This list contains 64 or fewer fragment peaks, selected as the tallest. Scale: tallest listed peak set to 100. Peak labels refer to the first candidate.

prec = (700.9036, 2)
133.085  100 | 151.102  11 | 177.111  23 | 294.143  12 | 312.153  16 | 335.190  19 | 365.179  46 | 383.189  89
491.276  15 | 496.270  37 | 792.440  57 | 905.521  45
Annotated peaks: 335.190: y3+ | 491.276: y5+ | 792.440: y8+ | 905.521: y9+ | 312.153: b3+ | 383.189: b4+ | 496.270: b5+ | 294.143: b3-H2O+ | 365.179: b4-H2O+
Proposed peptide: [-17.0265]-QLSALLSTLGVSTK, 90%
Source protein: Pre-tRNA-processing protein PTA1 (PTA1, Q01329) | Species: Saccharomyces cerevisiae | Neutral mass: 1399.793 Da | Order taken from the database: Q1-S3, S7-L9, G10-V11, S12-K14

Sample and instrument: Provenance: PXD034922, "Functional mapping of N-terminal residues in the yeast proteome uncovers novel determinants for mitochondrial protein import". The sample was obtained from Saccharomyces cerevisiae. The sample: strain: BY4741; material: cells; genotype: NAT3-protein A tagged; treatment: bait Nat3p (NatB); extract: IgG affinity purification of translating ribosomes (sel-TRAP). Enzymatic digestion was performed using trypsin. MS2 spectra: HCD, acquired on Q Exactive.